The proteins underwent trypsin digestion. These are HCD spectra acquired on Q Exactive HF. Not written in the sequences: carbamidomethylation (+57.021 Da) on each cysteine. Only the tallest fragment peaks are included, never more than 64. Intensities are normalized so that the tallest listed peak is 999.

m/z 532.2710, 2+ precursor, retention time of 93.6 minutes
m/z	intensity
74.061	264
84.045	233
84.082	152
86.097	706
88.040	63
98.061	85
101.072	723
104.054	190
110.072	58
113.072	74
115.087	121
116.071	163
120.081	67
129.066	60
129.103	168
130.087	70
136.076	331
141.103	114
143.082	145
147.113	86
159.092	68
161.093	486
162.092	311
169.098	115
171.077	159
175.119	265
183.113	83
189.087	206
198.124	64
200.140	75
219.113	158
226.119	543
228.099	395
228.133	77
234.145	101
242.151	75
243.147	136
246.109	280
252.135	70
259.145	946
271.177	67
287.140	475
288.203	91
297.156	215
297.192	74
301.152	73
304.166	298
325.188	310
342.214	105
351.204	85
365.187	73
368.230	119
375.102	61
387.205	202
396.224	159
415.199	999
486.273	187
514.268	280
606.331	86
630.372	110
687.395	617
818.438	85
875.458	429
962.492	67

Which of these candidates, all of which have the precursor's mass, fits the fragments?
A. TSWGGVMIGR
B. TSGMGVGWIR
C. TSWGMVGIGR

Candidate B.

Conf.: firm, 99%
Marked peaks: y_1 at 175.119 | y_2 at 288.203 | y_5 at 630.372 | y_6 at 687.395 | y_7 at 818.438 | y_8 at 875.458 | y_9 at 962.492 | b_2 at 189.087 | b_3 at 246.109 | y_2-NH3 at 271.177 | b_2-H2O at 171.077 | b_3-H2O at 228.099 | a_1 at 74.061 | a_2 at 161.093 | immonium L/I at 86.097 | immonium M at 104.054 | immonium W at 159.092